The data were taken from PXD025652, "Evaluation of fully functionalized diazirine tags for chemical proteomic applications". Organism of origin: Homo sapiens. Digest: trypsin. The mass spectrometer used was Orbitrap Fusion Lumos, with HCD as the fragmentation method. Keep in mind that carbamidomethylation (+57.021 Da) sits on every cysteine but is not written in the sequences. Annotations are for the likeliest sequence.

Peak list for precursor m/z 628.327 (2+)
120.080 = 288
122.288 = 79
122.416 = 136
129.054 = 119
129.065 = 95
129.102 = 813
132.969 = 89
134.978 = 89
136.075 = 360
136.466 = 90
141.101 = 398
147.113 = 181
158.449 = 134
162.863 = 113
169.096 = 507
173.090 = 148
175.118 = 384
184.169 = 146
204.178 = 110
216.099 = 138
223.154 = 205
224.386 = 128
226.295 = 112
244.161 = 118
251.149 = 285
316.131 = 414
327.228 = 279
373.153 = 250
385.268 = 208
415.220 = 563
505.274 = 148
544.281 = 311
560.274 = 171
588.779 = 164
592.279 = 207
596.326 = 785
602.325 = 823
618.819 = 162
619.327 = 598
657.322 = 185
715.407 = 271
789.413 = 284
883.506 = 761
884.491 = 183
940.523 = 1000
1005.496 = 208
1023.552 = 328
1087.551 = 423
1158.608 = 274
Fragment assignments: int. GA 129.07 | a2 141.10 | b2 169.10 | y1 175.12 | b3 316.13 | b4 373.15 | y11(2+) 544.28 | prec-64(2+) 596.33 | y6 602.33 | prec-18(2+) 619.33 | y7 715.41 | y9 883.51 | y10 940.52 | y11-64 1023.55 | y11 1087.55
Candidate: PAM[Oxidation]GPALGAGIER
Posterior probability: 0.99
PTMs: oxidation on M3 | Formula: C53H90N16O17S | Calculated mass: 1254.6391 Da | Matched intensity: 51% | Cleavages seen: 6 of 12 | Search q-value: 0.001 | Protein: Heterogeneous nuclear ribonucleoprotein M (HNRNPM, P52272) | Organism: Homo sapiens | Precursor neutral mass: 1254.639 Da